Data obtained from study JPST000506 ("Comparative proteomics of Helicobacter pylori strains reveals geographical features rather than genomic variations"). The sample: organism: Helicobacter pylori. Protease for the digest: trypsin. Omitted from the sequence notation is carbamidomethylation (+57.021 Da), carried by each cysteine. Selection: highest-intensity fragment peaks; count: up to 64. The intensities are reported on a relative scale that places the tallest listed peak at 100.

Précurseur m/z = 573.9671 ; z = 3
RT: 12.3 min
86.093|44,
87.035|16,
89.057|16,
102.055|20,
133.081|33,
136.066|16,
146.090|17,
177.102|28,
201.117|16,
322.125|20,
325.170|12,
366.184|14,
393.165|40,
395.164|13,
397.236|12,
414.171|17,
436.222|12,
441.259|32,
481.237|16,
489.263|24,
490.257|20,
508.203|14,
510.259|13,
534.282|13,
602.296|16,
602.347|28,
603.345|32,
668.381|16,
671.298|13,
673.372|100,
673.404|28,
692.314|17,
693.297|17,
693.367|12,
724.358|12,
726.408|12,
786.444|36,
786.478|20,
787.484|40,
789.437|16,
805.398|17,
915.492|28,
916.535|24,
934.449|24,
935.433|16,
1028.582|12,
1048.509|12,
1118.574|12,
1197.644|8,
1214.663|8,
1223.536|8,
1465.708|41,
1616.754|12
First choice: SAYALN[Deamidated]ALELALNDLK - more likely than not, 75%
Assignments: y6 at 673.372, imm L/I at 86.093, y5 at 602.347, y8 at 915.492, y4 at 489.263, b9 at 934.449, y7 at 786.478, imm E at 102.055, b7 at 692.314, b8 at 805.398, y9 at 1028.582, b11 at 1118.574, y11 at 1214.663, y11-NH3 at 1197.644